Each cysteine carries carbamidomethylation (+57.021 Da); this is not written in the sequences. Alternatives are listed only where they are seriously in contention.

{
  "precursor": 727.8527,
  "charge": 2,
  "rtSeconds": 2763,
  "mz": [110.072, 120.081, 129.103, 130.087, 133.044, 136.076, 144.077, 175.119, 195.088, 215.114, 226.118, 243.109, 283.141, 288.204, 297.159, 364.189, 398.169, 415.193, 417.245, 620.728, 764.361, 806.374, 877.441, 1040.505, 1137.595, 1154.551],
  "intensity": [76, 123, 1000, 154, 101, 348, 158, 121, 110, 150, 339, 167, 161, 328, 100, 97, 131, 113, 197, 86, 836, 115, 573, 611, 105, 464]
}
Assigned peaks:
| m/z | ion |
|---|---|
| 136.076 | immonium Y |
| 175.119 | y1 |
| 283.141 | b3-H2O |
| 288.204 | y2 |
| 398.169 | b4-NH3 |
| 415.193 | b4 |
| 417.245 | y3 |
| 764.361 | y6 |
| 877.441 | y7 |
| 1040.505 | y8 |
| 1154.551 | y9 |
Candidates, best first:
1. GDKNYITMDELR (confidence 0.99)
PTMs: none
Monoisotopic mass: 1453.6871 Da
Precursor mass error: +2.6 ppm
Matched intensity: 57%
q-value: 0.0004
Source protein: Alpha-actinin-1 (ACTN1, P12814)
Protein positions: 838-849
Organism: Homo sapiens
Observed mass: 1453.691 Da
Specificity: one end was not made by the enzyme
Residues whose order the peaks leave open: G1-K3, T7-D9

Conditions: Origin (species): Homo sapiens. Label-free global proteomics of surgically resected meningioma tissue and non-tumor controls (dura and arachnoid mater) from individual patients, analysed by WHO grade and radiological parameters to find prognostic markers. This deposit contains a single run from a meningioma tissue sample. Sample details: material: brain tumor tissue; clinical group: meningioma. The protein sample was treated with trypsin for digestion. Data were collected with HCD fragmentation on Q Exactive.